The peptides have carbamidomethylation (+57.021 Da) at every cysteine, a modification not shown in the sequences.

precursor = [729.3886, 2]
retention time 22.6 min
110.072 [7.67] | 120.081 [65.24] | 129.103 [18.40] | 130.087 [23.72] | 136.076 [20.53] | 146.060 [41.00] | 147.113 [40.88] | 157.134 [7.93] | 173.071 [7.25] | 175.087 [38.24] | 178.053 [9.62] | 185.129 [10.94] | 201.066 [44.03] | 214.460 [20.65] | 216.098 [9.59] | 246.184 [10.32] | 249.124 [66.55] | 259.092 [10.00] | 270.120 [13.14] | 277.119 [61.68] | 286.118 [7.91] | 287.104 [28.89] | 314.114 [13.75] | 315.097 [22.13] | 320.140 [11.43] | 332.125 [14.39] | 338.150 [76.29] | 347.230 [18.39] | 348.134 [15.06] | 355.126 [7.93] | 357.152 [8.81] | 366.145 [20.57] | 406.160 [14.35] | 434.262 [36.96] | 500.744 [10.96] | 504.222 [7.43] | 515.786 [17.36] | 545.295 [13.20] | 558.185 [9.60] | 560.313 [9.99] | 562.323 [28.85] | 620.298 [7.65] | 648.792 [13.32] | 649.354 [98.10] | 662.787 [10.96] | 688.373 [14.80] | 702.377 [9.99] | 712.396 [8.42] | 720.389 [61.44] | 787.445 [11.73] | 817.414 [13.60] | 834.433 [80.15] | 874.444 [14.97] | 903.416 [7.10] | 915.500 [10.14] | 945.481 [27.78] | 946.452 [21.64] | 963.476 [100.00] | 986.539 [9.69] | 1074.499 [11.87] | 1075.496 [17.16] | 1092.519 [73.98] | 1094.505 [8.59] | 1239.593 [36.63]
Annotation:
560.313 y6
688.373 y7
787.445 y8
915.500 y9
986.539 y10
185.129 b2
157.134 a2
720.389 prec-H2O^2
Candidates, best first: {"LAADTAQVQGATGVR": 0.90}
Share of listed intensity explained: 9%
Bonds covered: 6 of 14
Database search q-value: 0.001
From protein: ABC-type xenobiotic transporter (abcb4, E7F1E3)
Protein's organism: Danio rerio
Observed mass: 1456.763 Da

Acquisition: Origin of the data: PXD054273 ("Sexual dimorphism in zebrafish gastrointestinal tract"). Source organism: Danio rerio. The enzyme used for digestion was trypsin. Instrument used: Q Exactive HF. Fragmentation used: HCD.